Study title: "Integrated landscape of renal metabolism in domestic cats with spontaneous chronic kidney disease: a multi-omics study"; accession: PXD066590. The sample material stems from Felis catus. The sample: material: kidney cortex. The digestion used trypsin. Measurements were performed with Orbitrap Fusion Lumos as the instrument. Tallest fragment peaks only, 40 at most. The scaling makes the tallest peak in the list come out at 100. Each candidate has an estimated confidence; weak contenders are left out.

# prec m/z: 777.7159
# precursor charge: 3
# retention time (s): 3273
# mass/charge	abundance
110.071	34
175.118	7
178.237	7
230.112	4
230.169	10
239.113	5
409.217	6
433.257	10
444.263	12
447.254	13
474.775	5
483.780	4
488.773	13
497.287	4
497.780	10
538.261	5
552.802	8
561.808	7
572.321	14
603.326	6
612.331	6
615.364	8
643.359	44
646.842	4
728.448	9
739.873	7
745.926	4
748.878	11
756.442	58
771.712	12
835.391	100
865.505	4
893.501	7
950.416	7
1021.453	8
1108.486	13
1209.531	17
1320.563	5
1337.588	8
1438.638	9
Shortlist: {"[TMT6plex]-VDQALHTQTSADPAEEYAR": 0.99}
Formula: C96[13C]4H156N27[15N]O36
Mass error: -3.6 ppm
Intensity explained: 93%
Cleavages seen: 14 of 18
Protein match: Thimet oligopeptidase (THOP1, A0ABI7YAK7)
Observed mass: 2330.126 Da
Identified fragments:
imm H 110.071
y1 175.118
int TQ 230.112
whole tag 230.169
int HT 239.113
y3 409.217
b2 444.263
b6^2 447.254
b7-H2O^2 488.773
b7^2 497.780
y4 538.261
b8-H2O^2 552.802
b8^2 561.808
b3 572.321
b9-H2O^2 603.326
b9^2 612.331
a4 615.364
b4 643.359
b10-H2O^2 646.842
a5 728.448
b12-H2O^2 739.873
b12^2 748.878
b5 756.442
precursor-H2O^3 771.712
y7 835.391
a6 865.505
b6 893.501
y8 950.416
y9 1021.453
y10 1108.486
y11 1209.531
y12-NH3 1320.563
y12 1337.588
y13 1438.638